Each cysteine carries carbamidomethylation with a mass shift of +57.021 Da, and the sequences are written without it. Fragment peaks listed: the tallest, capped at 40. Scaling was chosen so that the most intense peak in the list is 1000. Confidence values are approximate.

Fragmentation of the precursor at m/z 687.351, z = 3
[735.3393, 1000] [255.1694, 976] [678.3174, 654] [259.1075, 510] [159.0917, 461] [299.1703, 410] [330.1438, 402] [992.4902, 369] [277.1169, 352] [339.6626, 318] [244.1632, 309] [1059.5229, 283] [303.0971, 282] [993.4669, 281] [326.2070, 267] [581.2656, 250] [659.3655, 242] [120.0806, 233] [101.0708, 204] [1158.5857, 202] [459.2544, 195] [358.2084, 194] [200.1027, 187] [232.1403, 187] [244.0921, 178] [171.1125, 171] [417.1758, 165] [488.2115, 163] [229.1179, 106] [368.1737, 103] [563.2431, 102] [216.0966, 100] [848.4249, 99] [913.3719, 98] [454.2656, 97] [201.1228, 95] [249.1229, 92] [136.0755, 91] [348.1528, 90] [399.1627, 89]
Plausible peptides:
* [+42.0106]-LVAQLDTEGVGSLGPGYEGR	90%
Calculated mass: 2059.0222 Da
Taxon: Homo sapiens
Stretches of unproven order: L1-V2, L5-S12, G16-E18, G19-R20
Annotation: 735.3393 y7 | 255.1694 b2 | 678.3174 y6 | 299.1703 internal VAQ | 339.6626 y6++ | 326.2070 b3 | 581.2656 y5 | 101.0708 Q immonium | 200.1027 internal AQ | 232.1403 y2 | 171.1125 internal VA | 229.1179 internal LD | 368.1737 y7++ | 848.4249 y8 | 454.2656 b4 | 201.1228 internal SL | 136.0755 Y immonium

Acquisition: Source organism: Homo sapiens. The digesting enzyme was trypsin. Fragmentation method: HCD.